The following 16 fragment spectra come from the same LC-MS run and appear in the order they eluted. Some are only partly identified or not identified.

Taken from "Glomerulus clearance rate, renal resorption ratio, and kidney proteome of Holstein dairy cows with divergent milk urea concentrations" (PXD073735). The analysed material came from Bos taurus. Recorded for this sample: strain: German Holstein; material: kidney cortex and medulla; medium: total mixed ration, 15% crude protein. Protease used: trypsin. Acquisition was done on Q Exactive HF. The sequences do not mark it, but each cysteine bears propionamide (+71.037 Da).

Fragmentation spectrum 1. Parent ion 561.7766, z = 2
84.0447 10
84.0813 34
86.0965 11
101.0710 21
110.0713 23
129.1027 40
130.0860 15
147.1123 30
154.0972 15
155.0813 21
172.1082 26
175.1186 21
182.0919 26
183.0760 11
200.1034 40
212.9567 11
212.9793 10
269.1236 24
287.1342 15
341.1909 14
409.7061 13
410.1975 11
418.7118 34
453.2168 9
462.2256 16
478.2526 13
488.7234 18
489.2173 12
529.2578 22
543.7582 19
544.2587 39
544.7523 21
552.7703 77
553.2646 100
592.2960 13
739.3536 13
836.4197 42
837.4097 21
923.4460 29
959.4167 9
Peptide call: QASPFNHGHK
Estimated confidence: near certain, 99%
Not ruled out: none
Termini: one end was not made by the enzyme
Peak labels: {"p-NH3++": 553.26, "p-H2O++": 552.77, "y7+": 836.42, "y1-H2O+": 129.10, "b2+": 200.10, "Imm-K-NH3": 84.08, "y7++": 418.71, "y1+": 147.11, "y8+": 923.45, "b2-H2O+": 182.09, "a2+": 172.11, "b3-H2O+": 269.12, "Imm-H": 110.07, "a1+": 101.07, "b9++": 488.72, "y8++": 462.23, "y1-NH3+": 130.09, "b3+": 287.13, "y3+": 341.19, "y6+": 739.35, "y4+": 478.25, "y5+": 592.30, "y7-NH3++": 410.20, "b2-NH3+": 183.08, "Imm-Q-NH3": 84.04, "y8-H2O++": 453.22, "b9-NH3+": 959.42}

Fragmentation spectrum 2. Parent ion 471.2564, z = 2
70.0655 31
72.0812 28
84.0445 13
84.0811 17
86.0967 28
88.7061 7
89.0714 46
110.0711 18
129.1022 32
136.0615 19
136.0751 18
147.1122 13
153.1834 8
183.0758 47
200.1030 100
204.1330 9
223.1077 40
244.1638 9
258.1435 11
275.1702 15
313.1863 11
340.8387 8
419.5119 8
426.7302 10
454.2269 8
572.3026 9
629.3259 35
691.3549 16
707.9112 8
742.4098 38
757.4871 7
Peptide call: AQLGGPE(me)AGK
Estimated confidence: very likely, 85%
Not ruled out: another sequence or form, long shot, 15%
Peak labels: {"b2+": 200.10, "b2-NH3+": 183.08, "y8+": 742.41, "y7+": 629.33, "y1-H2O+": 129.10, "Imm-P": 70.07, "Imm-L/I": 86.10, "Imm-K-NH3": 84.08, "y3+": 275.17, "y1+": 147.11, "Imm-Q-NH3": 84.04, "y5++": 258.14, "b3+": 313.19, "y9-H2O++": 426.73, "y6+": 572.30, "y2+": 204.13}

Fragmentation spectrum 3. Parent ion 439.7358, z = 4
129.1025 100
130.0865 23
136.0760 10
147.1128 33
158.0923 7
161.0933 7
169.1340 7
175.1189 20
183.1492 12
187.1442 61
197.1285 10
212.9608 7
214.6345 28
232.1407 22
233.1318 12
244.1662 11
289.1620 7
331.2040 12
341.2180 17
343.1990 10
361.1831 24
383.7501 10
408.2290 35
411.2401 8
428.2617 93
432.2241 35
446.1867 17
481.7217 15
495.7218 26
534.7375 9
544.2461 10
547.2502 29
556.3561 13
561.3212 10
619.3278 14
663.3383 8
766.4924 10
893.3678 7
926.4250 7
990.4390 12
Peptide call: PSTM(ox)THGYVPIKPGVR
Estimated confidence: very likely, 85%
Not ruled out: another sequence or form, long shot, 15%
Termini: one end was not made by the enzyme
Peak labels: {"y4+": 428.26, "y4++": 214.63, "b9++": 495.72, "y1+": 175.12, "b8++": 446.19, "y5+": 556.36, "b9+": 990.44, "y7++": 383.75, "y7+": 766.49, "b10++": 544.25, "Imm-Y": 136.08, "y1-NH3+": 158.09}

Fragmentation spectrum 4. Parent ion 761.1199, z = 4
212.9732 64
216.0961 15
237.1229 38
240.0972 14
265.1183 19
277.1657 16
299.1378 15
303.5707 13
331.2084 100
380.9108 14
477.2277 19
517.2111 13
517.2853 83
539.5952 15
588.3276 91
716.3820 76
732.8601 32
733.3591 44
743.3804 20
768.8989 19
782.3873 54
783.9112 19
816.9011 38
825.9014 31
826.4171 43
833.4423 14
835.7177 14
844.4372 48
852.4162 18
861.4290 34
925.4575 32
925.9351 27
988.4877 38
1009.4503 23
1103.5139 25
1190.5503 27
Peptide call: ASTGKPEELSVHNNVSAQSN(deam)GSQQAWGVR picked at isotope +2
Estimated confidence: very likely, 90%
Not ruled out: none
Peak labels: {"y3+": 331.21, "y5+": 588.33, "y4+": 517.29, "y6+": 716.38, "b15++": 782.39, "y7+": 844.44, "b14++ iso1": 733.36, "y9+": 988.49, "b16-H2O++": 816.90, "b17++": 861.43, "b14++": 732.86, "b18++": 925.46, "b16++": 825.90, "y11+": 1190.55, "y10+": 1103.51, "b17-H2O++": 852.42, "b4-H2O+": 299.14, "int QS": 216.10}

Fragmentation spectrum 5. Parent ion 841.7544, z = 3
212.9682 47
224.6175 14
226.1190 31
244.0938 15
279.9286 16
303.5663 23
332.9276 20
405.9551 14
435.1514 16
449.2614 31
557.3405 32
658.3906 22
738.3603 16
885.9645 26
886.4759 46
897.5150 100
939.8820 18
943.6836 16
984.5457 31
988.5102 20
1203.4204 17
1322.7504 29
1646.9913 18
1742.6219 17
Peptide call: SSSLEM(ox)TPYSTPQLSPAATPANKK picked at isotope +1
Estimated confidence: very likely, 90%
Not ruled out: none
Peak labels: {"y9+": 897.52, "y5+": 557.34, "int PQ": 226.12, "y9++": 449.26, "y10+": 984.55, "y13+": 1322.75, "y17++": 885.96, "y6+": 658.39, "b3-H2O+": 244.09}

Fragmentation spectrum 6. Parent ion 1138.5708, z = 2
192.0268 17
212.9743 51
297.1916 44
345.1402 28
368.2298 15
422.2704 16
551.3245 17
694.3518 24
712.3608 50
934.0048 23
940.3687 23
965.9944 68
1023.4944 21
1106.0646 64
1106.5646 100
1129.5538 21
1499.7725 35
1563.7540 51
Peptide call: TQDPAKAPNSPDM(ox)LEIEFKK picked at isotope +1
Estimated confidence: very likely, 90%
Not ruled out: none
Peak labels: {"p-CH4SO++ iso1": 1106.56, "y17++": 965.99, "p-CH4SO++": 1106.06, "y13+": 1563.75, "b7+": 712.36, "int PAK": 297.19, "y13-CH4SO+": 1499.77, "b3+": 345.14, "b7-H2O+": 694.35, "y18++": 1023.49, "p-NH3++": 1129.55, "y4+": 551.32, "y3+": 422.27, "int PAKA": 368.23}

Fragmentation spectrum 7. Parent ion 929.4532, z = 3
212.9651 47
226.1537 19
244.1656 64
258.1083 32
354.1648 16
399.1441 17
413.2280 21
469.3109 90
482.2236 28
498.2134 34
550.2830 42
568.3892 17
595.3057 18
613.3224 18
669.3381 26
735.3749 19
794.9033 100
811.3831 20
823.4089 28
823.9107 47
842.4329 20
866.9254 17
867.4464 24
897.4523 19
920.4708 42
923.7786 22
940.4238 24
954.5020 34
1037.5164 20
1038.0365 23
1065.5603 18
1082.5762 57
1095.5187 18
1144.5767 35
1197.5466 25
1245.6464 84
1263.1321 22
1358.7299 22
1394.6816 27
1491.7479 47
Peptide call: NM(ox)HVVDVELSGPPGPTGQSFAVHTHR picked at isotope +1
Estimated confidence: near certain, 98%
Not ruled out: none
Peak labels: {"y15++": 794.90, "y14+": 1491.75, "b16++": 823.91, "y4+": 550.28, "y22++": 1144.58, "b4+": 498.21, "y8+": 954.50, "y16++": 823.41, "y13+": 1394.68, "y12++": 669.34, "b11+": 1197.55, "b8+": 940.42, "y7+": 867.45, "y3+": 413.23, "b7+": 811.38, "y20++": 1037.52, "y17++": 866.93, "b3+": 399.14}

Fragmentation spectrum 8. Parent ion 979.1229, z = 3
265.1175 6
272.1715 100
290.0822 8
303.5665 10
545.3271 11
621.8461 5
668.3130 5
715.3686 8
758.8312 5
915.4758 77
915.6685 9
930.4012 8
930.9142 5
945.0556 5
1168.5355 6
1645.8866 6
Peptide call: CDLSYLHTSHCLASGEVM(ox)ISALGDPR picked at isotope +2
Estimated confidence: toss-up, 60%
Not ruled out: another sequence or form, toss-up, 40%
Peak labels: {"y2+": 272.17, "y7+": 715.37, "b16++": 930.40, "b2+": 290.08}

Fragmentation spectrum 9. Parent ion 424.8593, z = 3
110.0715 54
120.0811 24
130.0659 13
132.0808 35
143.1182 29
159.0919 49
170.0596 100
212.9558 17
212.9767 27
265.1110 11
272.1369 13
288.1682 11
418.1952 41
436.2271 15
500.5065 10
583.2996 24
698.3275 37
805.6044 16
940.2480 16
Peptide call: WSYHDFFNR picked at isotope +1
Estimated confidence: near certain, 99%
Not ruled out: none
Peak labels: {"Imm-H": 110.07, "Imm-W": 159.09, "y6++": 418.20, "y5+": 698.33, "Imm-F": 120.08, "y4+": 583.30, "y3+": 436.23, "y2-NH3+": 272.14}

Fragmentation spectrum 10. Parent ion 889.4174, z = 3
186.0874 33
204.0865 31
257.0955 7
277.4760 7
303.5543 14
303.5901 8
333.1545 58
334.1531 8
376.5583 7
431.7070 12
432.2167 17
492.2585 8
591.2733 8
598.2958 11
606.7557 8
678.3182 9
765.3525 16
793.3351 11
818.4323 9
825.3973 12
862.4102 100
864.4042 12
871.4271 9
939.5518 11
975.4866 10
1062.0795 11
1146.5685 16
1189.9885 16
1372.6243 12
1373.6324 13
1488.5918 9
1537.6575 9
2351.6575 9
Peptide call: GQFVPVGGTWVEM(ox)DGNLPSGESMVR picked at isotope +1
Estimated confidence: very likely, 85%
Not ruled out: another sequence or form, long shot, 15%
Peak labels: {"y8+": 862.41, "b3+": 333.15, "b2+": 186.09, "b4+": 432.22, "y11+": 1146.57, "y7+": 765.35, "y8++": 431.71, "int PVGGTW": 598.30, "y9+": 975.49, "y6+": 678.32, "y14+": 1537.66, "y4+": 492.26}

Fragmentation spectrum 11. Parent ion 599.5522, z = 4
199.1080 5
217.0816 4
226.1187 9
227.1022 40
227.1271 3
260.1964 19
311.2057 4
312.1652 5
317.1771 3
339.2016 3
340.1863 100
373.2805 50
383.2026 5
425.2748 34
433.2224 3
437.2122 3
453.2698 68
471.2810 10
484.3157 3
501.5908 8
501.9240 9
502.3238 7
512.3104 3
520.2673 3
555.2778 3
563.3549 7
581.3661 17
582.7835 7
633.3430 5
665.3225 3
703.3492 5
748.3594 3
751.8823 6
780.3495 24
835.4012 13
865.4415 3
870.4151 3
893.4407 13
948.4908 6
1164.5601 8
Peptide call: no confident match

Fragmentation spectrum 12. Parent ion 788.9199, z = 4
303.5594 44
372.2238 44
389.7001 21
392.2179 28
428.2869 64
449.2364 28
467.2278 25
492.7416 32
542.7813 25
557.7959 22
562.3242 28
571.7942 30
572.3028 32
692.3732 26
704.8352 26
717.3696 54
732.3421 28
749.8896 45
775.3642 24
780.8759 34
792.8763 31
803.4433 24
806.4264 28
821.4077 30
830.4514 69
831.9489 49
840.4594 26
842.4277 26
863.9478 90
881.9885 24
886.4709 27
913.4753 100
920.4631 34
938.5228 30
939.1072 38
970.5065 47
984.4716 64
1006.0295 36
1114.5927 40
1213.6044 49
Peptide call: KTPESFLGPNAALVDLDSLVSRPGPAM(ox)PGAK picked at isotope +1
Estimated confidence: likely, 75%
Not ruled out: KTPESFLGPNAALVDLDSLVSRP(ox)GPAMPGAK picked at isotope +1, long shot, 15%
These differ only in where the modification sits.
Peak labels for the first candidate: {"y18++": 913.48, "y17++": 863.95, "b12+": 1213.60, "y17-CH4SO++": 831.95, "y15++": 749.89, "y4+": 372.22, "b11++": 571.79, "y16++": 806.43, "y14++": 692.37, "y11++": 542.78}

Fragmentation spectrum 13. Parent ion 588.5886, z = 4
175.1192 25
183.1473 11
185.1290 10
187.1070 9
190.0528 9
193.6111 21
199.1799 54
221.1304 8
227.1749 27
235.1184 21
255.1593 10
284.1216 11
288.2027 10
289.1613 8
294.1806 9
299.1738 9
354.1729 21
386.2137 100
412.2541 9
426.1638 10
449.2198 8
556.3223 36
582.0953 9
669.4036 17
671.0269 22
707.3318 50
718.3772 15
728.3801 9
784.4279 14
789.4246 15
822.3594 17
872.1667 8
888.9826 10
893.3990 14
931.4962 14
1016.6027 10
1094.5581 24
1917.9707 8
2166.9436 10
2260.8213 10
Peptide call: LILPHVDVQLKYFDLGLPNR picked at isotope +1
Estimated confidence: near certain, 99%
Not ruled out: none
Peak labels: {"y3+": 386.21, "a2+": 199.18, "y5+": 556.32, "b2+": 227.17, "y1+": 175.12, "y9+": 1094.56, "y17+++": 671.03, "y3++": 193.61, "int PH": 235.12, "y6+": 669.40, "y8+": 931.50, "y7+": 784.43, "y15++": 888.98, "int YFD": 426.16, "y2+": 289.16}

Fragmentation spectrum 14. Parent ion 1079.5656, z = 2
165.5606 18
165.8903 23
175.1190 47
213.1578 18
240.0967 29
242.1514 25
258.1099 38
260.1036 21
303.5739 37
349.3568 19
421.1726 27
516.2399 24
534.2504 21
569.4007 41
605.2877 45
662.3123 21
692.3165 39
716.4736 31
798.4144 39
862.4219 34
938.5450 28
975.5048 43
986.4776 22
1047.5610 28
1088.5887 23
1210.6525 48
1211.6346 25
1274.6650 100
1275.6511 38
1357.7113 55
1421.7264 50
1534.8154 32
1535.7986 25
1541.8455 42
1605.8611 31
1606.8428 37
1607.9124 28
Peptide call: TSSYLALFGEILGLNHFM(ox)K picked at isotope +1
Estimated confidence: very likely, 90%
Not ruled out: none
Peak labels: {"y11+": 1274.67, "y12+": 1421.73, "y11-CH4SO+": 1210.65, "b6-H2O+": 605.29, "y8+": 975.50, "y14-CH4SO+": 1541.85, "y5+": 692.32, "b3-H2O+": 258.11, "y7+": 862.42, "y13+": 1534.82, "y14+": 1605.86, "b4-H2O+": 421.17, "y9+": 1088.59, "b5-H2O+": 534.25}

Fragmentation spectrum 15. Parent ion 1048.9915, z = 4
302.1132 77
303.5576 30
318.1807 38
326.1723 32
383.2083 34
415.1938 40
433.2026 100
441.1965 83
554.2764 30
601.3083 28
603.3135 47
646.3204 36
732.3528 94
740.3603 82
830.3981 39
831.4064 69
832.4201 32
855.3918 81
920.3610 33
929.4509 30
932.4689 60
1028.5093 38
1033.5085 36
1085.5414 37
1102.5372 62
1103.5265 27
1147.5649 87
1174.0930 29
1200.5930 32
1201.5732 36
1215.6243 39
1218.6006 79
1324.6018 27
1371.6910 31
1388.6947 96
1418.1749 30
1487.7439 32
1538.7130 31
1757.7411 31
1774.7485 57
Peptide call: WDLPEVDPETM(ox)QTSEPWVFAGGDVVGIANTTVEAVNDGK picked at isotope +3
Estimated confidence: toss-up, 60%
Not ruled out: WDLPEVDPETM(ox)Q(deam)TSEPWVFAGGDVVGIANTTVEAVNDGK picked at isotope +2, long shot, 25%; WDLPEVDPETMQTSEPW(ox)VFAGGDVVGIANTTVEAVNDGK picked at isotope +3, long shot, 5%
Peak labels for the first candidate: {"y4+": 433.20, "y14+": 1388.69, "y7+": 732.35, "y11+": 1147.56, "int PEVD": 441.20, "b6+": 740.36, "b7+": 855.39, "y12+": 1218.60, "b2+": 302.11, "y8+": 831.41, "y9+": 932.47, "b15+": 1774.75, "y6+": 603.31, "b3+": 415.19, "int VFA": 318.18, "y12-NH3+": 1201.57, "y10+": 1033.51, "int PWV": 383.21, "y15+": 1487.74, "y12-H2O+": 1200.59, "int DLP": 326.17, "y14-NH3+": 1371.69, "b15-NH3+": 1757.74, "int PWVFA": 601.31}

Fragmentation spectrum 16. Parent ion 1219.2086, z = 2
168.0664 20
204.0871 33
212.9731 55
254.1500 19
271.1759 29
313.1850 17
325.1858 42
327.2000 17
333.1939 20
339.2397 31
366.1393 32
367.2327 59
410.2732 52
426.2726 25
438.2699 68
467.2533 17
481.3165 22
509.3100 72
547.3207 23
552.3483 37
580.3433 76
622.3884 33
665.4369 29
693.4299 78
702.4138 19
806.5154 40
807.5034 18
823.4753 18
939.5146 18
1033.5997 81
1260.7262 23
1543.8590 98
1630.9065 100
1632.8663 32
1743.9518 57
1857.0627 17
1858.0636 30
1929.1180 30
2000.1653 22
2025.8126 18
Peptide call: APVGIAALISPWNLPLYLLTWK picked at isotope +1
Estimated confidence: near certain, 99%
Not ruled out: none
Peak labels: {"y13+": 1630.91, "y12+": 1543.86, "y8+": 1033.60, "b8+": 693.43, "b7+": 580.34, "b6+": 509.31, "b5+": 438.27, "int PVGI": 367.23, "y14+": 1743.95, "a5+": 410.27, "b4+": 325.19, "b9+": 806.52, "a7+": 552.35, "y15+ iso1": 1858.06, "a8+": 665.44, "y4+": 547.32, "y10+": 1260.73, "y2+": 333.19, "int PVG": 254.15, "y6+": 823.48, "y15+": 1857.06, "int GIAA": 313.19}